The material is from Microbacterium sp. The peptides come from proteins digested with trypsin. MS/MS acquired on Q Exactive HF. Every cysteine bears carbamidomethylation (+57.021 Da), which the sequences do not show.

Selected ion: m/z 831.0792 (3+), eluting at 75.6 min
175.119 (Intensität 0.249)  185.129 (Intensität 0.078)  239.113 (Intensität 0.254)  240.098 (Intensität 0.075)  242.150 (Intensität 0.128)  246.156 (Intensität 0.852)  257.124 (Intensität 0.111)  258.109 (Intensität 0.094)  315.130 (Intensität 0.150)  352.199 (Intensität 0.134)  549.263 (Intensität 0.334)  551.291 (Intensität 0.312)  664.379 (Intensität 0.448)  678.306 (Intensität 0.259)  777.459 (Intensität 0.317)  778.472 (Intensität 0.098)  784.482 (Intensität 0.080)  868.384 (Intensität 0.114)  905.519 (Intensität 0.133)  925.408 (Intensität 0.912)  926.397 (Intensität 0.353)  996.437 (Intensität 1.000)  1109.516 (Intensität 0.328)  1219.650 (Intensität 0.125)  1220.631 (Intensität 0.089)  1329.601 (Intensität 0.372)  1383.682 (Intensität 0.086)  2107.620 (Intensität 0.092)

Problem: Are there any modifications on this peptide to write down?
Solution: Yes, it bears oxidation to kynurenine on W16.

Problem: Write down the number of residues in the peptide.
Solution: Residues: 22.

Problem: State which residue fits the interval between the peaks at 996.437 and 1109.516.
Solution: The interval measures 113.079 and matches leucine or isoleucine (L/I), residue mass 113.084.

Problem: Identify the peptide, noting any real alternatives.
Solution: {"THIAQILQQEGYIAGW[Trp->Kynurenin]ETSDAR": "highly likely"}

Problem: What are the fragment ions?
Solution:
m/z 175.119: y1
m/z 185.129: int. IA
m/z 239.113: b2
m/z 240.098: int. QE-18
m/z 242.150: int. QI
m/z 246.156: y2
m/z 257.124: int. QQ
m/z 258.109: int. QE
m/z 315.130: int. QEG
m/z 352.199: b3
m/z 549.263: y5
m/z 551.291: b5
m/z 664.379: b6
m/z 678.306: y6
m/z 777.459: b7
m/z 868.384: y7
m/z 905.519: b8
m/z 925.408: y8
m/z 996.437: y9
m/z 1109.516: y10
m/z 1219.650: b11
m/z 1329.601: y12

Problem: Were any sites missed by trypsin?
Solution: There are none.

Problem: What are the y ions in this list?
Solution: y1, y2, y5, y6, y7, y8, y9, y10 and y12.

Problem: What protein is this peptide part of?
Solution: Small ribosomal subunit protein uS8 (rpsH, A0A4Y4B6G3, Microbacterium maritypicum), residues 34 to 55.

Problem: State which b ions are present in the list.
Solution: b2, b3, b5, b6, b7, b8 and b11.